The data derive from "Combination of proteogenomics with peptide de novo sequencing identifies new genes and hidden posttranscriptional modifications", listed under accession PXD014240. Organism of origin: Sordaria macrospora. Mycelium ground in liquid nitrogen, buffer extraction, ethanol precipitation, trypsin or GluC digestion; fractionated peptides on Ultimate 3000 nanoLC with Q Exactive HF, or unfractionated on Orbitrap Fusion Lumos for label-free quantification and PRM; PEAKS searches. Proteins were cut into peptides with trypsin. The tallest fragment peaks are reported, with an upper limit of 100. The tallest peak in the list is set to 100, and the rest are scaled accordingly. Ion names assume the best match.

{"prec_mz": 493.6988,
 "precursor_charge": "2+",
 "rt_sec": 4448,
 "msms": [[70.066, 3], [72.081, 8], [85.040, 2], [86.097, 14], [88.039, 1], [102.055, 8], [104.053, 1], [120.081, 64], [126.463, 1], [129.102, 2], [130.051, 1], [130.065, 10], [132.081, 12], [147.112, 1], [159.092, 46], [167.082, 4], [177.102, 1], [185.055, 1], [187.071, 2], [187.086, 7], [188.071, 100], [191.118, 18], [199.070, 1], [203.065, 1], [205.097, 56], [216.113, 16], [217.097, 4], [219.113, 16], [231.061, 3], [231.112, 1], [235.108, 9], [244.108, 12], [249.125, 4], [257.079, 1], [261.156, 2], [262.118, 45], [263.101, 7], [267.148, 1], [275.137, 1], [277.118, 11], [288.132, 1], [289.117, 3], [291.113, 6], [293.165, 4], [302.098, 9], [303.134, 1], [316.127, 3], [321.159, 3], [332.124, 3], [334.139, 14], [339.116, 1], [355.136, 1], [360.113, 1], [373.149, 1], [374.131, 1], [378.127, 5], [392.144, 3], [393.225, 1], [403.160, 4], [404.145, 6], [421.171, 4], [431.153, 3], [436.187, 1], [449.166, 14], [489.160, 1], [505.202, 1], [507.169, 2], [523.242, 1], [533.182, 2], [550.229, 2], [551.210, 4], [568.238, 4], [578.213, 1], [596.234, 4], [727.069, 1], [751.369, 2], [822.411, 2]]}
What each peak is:
88.04 Imm-D
102.06 Imm-E
120.08 Imm-F
159.09 Imm-W
187.07 int AD
187.09 y1-H2O
191.12 a2
203.07 int DD-CO
205.10 y1
219.11 b2
231.06 int DD
235.11 int DF-CO
244.11 y2-H2O
249.13 int FE-CO
262.12 y2
263.10 int DF
277.12 int FE
302.10 int ADD
316.13 b3-H2O
334.14 b3
373.15 y3-H2O
374.13 int DFE-H2O
378.13 int DDF
392.14 int DFE
421.17 a4
431.15 b4-H2O
449.17 b4
507.17 int DDFE
568.24 a5
596.23 b5
Leading candidate: FADDFEGW
Confidence: 0.99
Formula: C47H55N9O15
Error: +1.3 ppm
Share of listed intensity explained: 61%
Bonds covered: 6 of 7
Protein match: MGS207 protein (SMACR_00451, A0A8S8ZTJ9)
Position in protein: 399-406
Organism: Sordaria macrospora
Precursor neutral mass: 985.383 Da
Residues the ladder does not order: F1-A2